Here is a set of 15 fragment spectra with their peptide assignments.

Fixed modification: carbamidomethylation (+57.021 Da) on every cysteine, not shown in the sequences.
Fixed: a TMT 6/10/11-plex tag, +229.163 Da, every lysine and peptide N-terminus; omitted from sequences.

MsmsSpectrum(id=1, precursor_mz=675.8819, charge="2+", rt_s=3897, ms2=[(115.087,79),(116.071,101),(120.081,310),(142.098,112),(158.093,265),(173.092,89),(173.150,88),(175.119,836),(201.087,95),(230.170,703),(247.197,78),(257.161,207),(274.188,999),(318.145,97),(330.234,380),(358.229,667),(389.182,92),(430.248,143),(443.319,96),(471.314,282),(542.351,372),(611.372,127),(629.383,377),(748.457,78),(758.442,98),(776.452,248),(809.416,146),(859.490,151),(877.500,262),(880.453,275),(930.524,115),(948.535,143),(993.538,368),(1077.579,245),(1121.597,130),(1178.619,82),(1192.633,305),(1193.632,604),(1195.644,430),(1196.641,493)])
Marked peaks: 175.119 y1 +R; 274.188 y2 +V; 809.416 y7; 880.453 y8 +A; 993.538 y9 +L; 358.229 b1 +Q; 471.314 b2 +L; 542.351 b3 +A; 629.383 b4 +S; 776.452 b5 +F; 877.500 b6 +T; 948.535 b7 +A; 1077.579 b8 +E; 158.093 y1-17; 257.161 y2-17; 611.372 b4-18; 758.442 b5-18; 859.490 b6-18; 930.524 b7-18; 330.234 a1; 443.319 a2; 748.457 a5; 173.092 internal TA; 201.087 internal AE; 120.081 immonium F; 230.170 intact tag
Rank 1: QLASFTAEVR
How sure: very high
Other contenders: none close
Modified residues: only the fixed ones
Calculated mass: 1349.7506 Da
Organism: Drosophila melanogaster

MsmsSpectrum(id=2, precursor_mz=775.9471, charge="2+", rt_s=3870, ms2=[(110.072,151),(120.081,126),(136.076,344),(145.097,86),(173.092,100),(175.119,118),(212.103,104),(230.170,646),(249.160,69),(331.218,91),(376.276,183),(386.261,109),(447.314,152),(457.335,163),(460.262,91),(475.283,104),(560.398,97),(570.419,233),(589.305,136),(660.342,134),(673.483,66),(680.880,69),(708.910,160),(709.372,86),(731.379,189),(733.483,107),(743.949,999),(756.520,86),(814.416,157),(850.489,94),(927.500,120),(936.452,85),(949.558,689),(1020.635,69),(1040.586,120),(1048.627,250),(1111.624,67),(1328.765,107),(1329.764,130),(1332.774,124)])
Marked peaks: 376.276 y1 +K; 447.314 y2 +A; 560.398 y3 +L; 673.483 y4 +L; 331.218 b1 +T; 460.262 b2 +E; 589.305 b3 +E; 660.342 b4 +A; 731.379 b5 +A; 756.520 y5-64; 814.416 b6-64; 927.500 b7-64; 1040.586 b8-64; 1111.624 b9-64; 743.949 parent-64^2; 230.170 intact tag
Rank 1: TEEAAM(ox)LLAK
How sure: very high
Other contenders: none close
Modified residues: oxidation on M6
Calculated mass: 1549.8791 Da

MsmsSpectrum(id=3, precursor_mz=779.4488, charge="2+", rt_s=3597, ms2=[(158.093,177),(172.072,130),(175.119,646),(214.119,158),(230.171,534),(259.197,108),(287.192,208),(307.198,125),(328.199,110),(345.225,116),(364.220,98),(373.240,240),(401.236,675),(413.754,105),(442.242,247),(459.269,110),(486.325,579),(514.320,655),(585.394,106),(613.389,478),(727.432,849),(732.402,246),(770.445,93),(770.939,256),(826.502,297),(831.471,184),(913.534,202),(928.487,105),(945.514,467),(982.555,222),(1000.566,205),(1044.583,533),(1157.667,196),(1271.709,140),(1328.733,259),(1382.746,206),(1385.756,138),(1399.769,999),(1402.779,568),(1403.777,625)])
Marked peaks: 175.119 y1 +R; 345.225 y3 +GI; 459.269 y4 +N; 732.402 y7 +SSV; 831.471 y8 +V; 945.514 y9 +N; 1044.583 y10 +V; 1157.667 y11 +I; 1271.709 y12 +N; 287.192 b1 +G; 401.236 b2 +N; 514.320 b3 +I; 613.389 b4 +V; 727.432 b5 +N; 826.502 b6 +V; 913.534 b7 +S; 1000.566 b8 +S; 158.093 y1-17; 328.199 y3-17; 442.242 y4-17; 928.487 y9-17; 982.555 b8-18; 259.197 a1; 373.240 a2; 486.325 a3; 585.394 a4; 770.445 parent-18^2; 770.939 parent-17^2; 172.072 internal NG; 214.119 internal VN; 230.171 intact tag
Rank 1: GNIVNVSSVNGIR
How sure: very high
Other contenders: none close
Modified residues: only the fixed ones
Calculated mass: 1556.8837 Da

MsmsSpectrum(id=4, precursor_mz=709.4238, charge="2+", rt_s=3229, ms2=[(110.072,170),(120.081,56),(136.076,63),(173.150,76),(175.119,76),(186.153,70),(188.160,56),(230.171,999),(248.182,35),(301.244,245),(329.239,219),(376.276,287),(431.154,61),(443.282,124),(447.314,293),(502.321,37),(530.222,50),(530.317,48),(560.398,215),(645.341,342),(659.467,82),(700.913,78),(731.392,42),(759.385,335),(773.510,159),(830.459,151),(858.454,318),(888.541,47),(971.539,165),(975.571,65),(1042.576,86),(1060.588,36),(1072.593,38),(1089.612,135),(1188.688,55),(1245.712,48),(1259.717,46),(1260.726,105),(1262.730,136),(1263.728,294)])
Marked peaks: 376.276 y1 +K; 447.314 y2 +A; 560.398 y3 +I; 659.467 y4 +V; 773.510 y5 +N; 888.541 y6 +D; 975.571 y7 +S; 1089.612 y8 +N; 329.239 b1 +V; 443.282 b2 +N; 530.317 b3 +S; 645.341 b4 +D; 759.385 b5 +N; 858.454 b6 +V; 971.539 b7 +I; 1042.576 b8 +A; 1072.593 y8-17; 301.244 a1; 502.321 a3; 731.392 a5; 830.459 a6; 700.913 parent-17^2; 431.154 internal NSDN; 230.171 intact tag
Rank 1: VNSDNVIAK
How sure: very high
Other contenders: none close
Modified residues: only the fixed ones
Calculated mass: 1416.8342 Da
Organism: Drosophila melanogaster

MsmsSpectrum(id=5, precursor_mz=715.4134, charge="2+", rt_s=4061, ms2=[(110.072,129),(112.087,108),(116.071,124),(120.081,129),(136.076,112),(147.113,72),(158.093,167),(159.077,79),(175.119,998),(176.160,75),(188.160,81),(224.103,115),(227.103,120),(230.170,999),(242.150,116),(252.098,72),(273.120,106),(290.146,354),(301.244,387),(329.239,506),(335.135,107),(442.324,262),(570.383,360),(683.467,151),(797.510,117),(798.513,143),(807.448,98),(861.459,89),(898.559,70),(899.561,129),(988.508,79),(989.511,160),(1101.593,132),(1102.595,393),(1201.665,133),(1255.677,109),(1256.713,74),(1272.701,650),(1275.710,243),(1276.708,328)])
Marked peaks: 175.119 y1 +R; 290.146 y2 +D; 988.508 y8; 1101.593 y9 +I; 329.239 b1 +V; 442.324 b2 +I; 570.383 b3 +Q; 683.467 b4 +L; 797.510 b5 +N; 898.559 b6 +T; 158.093 y1-17; 273.120 y2-17; 301.244 a1; 242.150 internal IQ; 112.087 immonium R-17; 230.170 intact tag
Rank 1: VIQLNTLEDR
How sure: very high
Other contenders: none close
Modified residues: only the fixed ones
Calculated mass: 1428.8139 Da

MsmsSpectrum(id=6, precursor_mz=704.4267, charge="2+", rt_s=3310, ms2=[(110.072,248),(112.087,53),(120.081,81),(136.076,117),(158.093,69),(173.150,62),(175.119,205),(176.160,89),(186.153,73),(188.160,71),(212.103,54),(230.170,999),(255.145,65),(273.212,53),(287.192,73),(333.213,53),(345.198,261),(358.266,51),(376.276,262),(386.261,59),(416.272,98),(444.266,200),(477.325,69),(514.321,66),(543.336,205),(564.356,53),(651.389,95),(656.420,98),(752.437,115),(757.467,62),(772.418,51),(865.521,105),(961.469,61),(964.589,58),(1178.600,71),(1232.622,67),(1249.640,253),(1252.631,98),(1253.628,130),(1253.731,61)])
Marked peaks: 376.276 y1 +K; 477.325 y2 +T; 564.356 y3 +S; 651.389 y4 +S; 752.437 y5 +T; 865.521 y6 +L; 964.589 y7 +V; 345.198 b1 +D; 444.266 b2 +V; 543.336 b3 +V; 656.420 b4 +L; 757.467 b5 +T; 358.266 y1-18; 416.272 a2; 230.170 intact tag
Rank 1: DVVLTSSTK
How sure: very high
Other contenders: none close
Modified residues: only the fixed ones
Calculated mass: 1406.8386 Da

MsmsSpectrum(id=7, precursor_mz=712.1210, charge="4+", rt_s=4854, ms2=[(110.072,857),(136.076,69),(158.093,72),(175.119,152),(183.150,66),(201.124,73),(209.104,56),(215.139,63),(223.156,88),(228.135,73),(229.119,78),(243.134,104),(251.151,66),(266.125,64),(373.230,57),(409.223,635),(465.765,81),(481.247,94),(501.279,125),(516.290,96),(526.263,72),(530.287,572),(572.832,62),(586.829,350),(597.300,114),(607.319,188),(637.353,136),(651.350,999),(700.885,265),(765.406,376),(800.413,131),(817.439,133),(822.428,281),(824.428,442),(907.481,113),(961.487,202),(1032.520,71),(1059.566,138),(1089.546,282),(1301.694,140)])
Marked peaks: 175.119 y1 +R; 526.263 y4 +YTS; 597.300 y5 +A; 824.428 y7 +LN; 961.487 y8 +H; 481.247 y8^2; 1032.520 y9 +A; 1089.546 y10 +G; 817.439 b5; 409.223 b5^2; 465.765 b6^2 +L; 1059.566 b7 +E; 530.287 b7^2; 586.829 b8^2 +L; 1301.694 b9 +E; 651.350 b9^2; 700.885 b10^2 +V; 765.406 b11^2 +E; 822.428 b12^2 +N; 907.481 b14^2 +LG; 158.093 y1-17; 800.413 b5-17; 201.124 internal DL-28; 209.104 internal AH; 215.139 internal LE-28; 223.156 internal HL-28; 228.135 internal NL; 229.119 internal DL; 243.134 internal LE; 251.151 internal HL; 266.125 internal GAH; 110.072 immonium H; 136.076 immonium Y
Rank 1: RSQTDLELEVENLGAHLNAYTSR
How sure: very high
Other contenders: none close
Modified residues: only the fixed ones
Calculated mass: 2844.4569 Da
Organism: Drosophila melanogaster

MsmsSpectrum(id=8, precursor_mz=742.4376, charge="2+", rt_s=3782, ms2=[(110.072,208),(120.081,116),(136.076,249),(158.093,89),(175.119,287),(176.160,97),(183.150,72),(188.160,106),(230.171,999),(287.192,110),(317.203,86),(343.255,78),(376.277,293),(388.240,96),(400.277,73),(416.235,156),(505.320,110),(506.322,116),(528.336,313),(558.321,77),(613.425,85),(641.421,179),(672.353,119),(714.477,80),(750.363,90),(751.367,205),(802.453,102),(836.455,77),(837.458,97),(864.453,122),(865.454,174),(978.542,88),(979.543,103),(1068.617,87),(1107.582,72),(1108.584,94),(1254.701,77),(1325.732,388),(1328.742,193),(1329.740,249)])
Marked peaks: 175.119 y1 +R; 1068.617 y10; 317.203 b1 +S; 802.453 b6; 158.093 y1-17; 230.171 intact tag
Rank 1: SVVEASPIPLSR
How sure: high
Other contenders: none close
Modified residues: only the fixed ones
Calculated mass: 1482.8609 Da

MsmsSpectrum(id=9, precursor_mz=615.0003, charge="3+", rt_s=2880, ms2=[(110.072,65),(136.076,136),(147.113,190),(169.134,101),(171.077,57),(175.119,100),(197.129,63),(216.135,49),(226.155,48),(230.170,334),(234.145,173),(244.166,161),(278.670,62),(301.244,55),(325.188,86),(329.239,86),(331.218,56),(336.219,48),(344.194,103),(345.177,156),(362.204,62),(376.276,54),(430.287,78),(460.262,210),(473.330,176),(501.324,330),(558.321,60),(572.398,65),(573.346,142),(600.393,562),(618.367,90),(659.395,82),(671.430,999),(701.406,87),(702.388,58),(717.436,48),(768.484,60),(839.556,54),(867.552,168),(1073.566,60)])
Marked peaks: 175.119 y1 +R; 278.670 y4^2 +QRP; 331.218 b1 +T; 618.367 b4 +ISS; 717.436 b5 +V; 230.170 intact tag
Rank 1: TISSVAPSAEDQRPR
How sure: high
Other contenders: none close
Modified residues: only the fixed ones
Calculated mass: 1841.9798 Da
Organism: Drosophila melanogaster

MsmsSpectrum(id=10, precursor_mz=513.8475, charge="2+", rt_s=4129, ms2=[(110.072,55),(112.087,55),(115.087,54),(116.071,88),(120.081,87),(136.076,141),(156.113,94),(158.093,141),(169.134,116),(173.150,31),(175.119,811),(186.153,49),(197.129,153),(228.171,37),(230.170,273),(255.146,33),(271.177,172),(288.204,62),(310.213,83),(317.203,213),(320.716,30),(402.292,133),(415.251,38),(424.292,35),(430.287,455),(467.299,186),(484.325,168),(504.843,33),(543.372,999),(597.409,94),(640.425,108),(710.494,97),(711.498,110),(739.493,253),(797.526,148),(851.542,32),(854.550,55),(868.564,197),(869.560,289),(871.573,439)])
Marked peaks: 175.119 y1 +R; 288.204 y2 +L; 484.325 y4 +PV; 597.409 y5 +L; 710.494 y6 +I; 317.203 b1 +S; 430.287 b2 +I; 543.372 b3 +L; 640.425 b4 +P; 739.493 b5 +V; 158.093 y1-17; 271.177 y2-17; 467.299 y4-17; 402.292 a2; 711.498 a5; 504.843 parent-18^2; 169.134 internal PV-28; 197.129 internal PV; 310.213 internal LPV; 112.087 immonium R-17; 230.170 intact tag
Rank 1: SILPVLR
How sure: high
Other contenders: SLLPVLR (very low)
Modified residues: only the fixed ones
Calculated mass: 1025.6800 Da

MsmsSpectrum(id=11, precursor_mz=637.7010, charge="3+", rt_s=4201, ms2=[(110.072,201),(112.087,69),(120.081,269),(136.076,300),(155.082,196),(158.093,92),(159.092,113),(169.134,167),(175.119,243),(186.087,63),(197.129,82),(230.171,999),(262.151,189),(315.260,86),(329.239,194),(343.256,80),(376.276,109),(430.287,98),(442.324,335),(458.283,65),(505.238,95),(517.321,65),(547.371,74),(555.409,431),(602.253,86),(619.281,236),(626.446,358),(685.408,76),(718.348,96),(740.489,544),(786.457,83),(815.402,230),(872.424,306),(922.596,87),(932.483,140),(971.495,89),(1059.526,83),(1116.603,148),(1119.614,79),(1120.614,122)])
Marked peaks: 175.119 y1 +R; 262.151 y2 +S; 505.238 y5 +GGE; 619.281 y6 +N; 718.348 y7 +V; 815.402 y8 +P; 872.424 y9 +G; 971.495 y10 +V; 329.239 b1 +V; 442.324 b2 +I; 555.409 b3 +I; 626.446 b4 +A; 740.489 b5 +N; 158.093 y1-17; 602.253 y6-17; 922.596 b7-18; 155.082 internal GP; 169.134 internal PV-28; 186.087 internal AN; 197.129 internal PV; 112.087 immonium R-17; 230.171 intact tag
Rank 1: VIIANLSVGPVNGGESR
How sure: very high
Other contenders: none close
Modified residues: only the fixed ones
Calculated mass: 1910.0788 Da
Organism: Drosophila melanogaster

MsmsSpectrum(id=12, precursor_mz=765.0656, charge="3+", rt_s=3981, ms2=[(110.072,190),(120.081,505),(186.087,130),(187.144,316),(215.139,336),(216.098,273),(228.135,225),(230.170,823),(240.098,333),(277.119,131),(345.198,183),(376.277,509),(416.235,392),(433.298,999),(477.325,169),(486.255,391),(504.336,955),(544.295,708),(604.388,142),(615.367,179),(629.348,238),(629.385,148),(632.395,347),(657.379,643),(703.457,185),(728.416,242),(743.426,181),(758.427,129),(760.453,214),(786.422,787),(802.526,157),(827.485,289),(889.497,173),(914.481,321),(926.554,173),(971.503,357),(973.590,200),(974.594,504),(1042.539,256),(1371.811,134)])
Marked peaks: 376.277 y1 +K; 433.298 y2 +G; 504.336 y3 +A; 632.395 y4 +Q; 760.453 y5 +Q; 889.497 y6 +E; 416.235 b2 +AD; 544.295 b3 +Q; 657.379 b4 +L; 786.422 b5 +E; 914.481 b6 +Q; 971.503 b7 +G; 1042.539 b8 +A; 615.367 y4-17; 743.426 y5-17; 629.385 a4; 758.427 a5; 186.087 internal QG; 216.098 internal SQ; 277.119 internal FE; 120.081 immonium F; 230.170 intact tag
Rank 1: ADQLEQGASQFEQQAGK
How sure: very high
Other contenders: none close
Modified residues: only the fixed ones
Calculated mass: 2292.1752 Da
Organism: Drosophila melanogaster

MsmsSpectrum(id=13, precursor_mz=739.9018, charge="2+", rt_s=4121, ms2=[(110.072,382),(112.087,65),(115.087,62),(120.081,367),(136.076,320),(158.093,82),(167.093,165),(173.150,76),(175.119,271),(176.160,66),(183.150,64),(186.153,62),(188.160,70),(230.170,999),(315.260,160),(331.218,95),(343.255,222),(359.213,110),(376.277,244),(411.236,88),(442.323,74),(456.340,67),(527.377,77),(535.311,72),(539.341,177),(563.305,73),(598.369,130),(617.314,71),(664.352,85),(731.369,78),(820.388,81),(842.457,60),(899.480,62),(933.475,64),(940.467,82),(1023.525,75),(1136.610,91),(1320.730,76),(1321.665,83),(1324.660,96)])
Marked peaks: 376.277 y1 +K; 539.341 y2 +Y; 359.213 b1 +E; 563.305 b3 +GF; 664.352 b4 +T; 940.467 b6 +FE; 899.480 y5-17; 331.218 a1; 535.311 a3; 120.081 immonium F; 136.076 immonium Y; 230.170 intact tag
Rank 1: EGFTFEYK
How sure: very high
Other contenders: none close
Modified residues: only the fixed ones
Calculated mass: 1477.7859 Da
Organism: Drosophila melanogaster

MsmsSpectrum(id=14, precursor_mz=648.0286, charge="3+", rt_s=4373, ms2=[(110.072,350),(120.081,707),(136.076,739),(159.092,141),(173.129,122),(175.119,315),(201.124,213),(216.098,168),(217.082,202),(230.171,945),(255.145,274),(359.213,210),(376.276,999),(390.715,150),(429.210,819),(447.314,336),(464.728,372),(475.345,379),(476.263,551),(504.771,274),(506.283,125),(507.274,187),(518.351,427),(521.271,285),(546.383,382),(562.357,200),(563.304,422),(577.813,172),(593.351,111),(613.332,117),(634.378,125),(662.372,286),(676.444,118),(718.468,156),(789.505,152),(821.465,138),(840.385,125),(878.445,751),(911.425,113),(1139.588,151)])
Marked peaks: 376.276 y1 +K; 475.345 y2 +V; 546.383 y3 +A; 359.213 b1 +E; 506.283 b2 +F; 563.304 b3 +G; 662.372 b4 +V; 878.445 b6 +TD; 634.378 a4; 120.081 immonium F; 136.076 immonium Y; 230.171 intact tag
Rank 1: EFGVTDIQNYAVK
How sure: very high
Other contenders: none close
Modified residues: only the fixed ones
Calculated mass: 1941.0613 Da
Organism: Drosophila melanogaster

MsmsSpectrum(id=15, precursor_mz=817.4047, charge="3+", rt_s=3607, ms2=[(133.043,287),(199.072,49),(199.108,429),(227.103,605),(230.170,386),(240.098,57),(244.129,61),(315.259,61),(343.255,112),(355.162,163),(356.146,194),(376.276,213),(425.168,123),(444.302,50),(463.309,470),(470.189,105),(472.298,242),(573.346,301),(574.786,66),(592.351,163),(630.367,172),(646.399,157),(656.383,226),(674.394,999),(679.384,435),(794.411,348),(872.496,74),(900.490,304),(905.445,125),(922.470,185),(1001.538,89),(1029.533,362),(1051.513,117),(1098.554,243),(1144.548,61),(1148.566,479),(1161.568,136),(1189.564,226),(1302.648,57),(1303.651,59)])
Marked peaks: 376.276 y1 +K; 463.309 y2 +S; 592.351 y3 +E; 679.384 y4 +S; 794.411 y5 +D; 922.470 y6 +Q; 1051.513 y7 +E; 1148.566 y8 +P; 574.786 y8^2; 343.255 b1 +L; 472.298 b2 +E; 573.346 b3 +T; 674.394 b4 +T; 900.490 b6 +PE; 1029.533 b7 +E; 1189.564 b8 +C; 1302.648 b9 +L; 905.445 y6-17; 656.383 b4-18; 315.259 a1; 444.302 a2; 646.399 a4; 872.496 a6; 1001.538 a7; 1161.568 a8; 199.108 internal TP; 227.103 internal PE; 355.162 internal PEQ; 356.146 internal PEE; 470.189 internal PEQD; 133.043 immonium C(cam); 230.170 intact tag; 1303.651 b9 iso1
Rank 1: LETTPEECLPEQDSESK
How sure: very high
Other contenders: none close
Modified residues: only the fixed ones
Calculated mass: 2449.1936 Da
Organism: Drosophila melanogaster

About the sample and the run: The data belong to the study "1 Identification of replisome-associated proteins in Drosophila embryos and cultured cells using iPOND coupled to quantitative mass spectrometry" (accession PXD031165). The sample was obtained from Drosophila melanogaster. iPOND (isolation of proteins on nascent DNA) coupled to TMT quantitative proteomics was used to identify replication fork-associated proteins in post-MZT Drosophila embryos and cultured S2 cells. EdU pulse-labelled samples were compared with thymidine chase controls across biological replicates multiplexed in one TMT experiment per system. Recorded for this sample: extract: iPOND streptavidin pull-down of EdU-labelled nascent chromatin; multiplexed conditions: EdU pulse and thymidine chase replicates. Digestion enzyme: trypsin. Ions fragmented via HCD.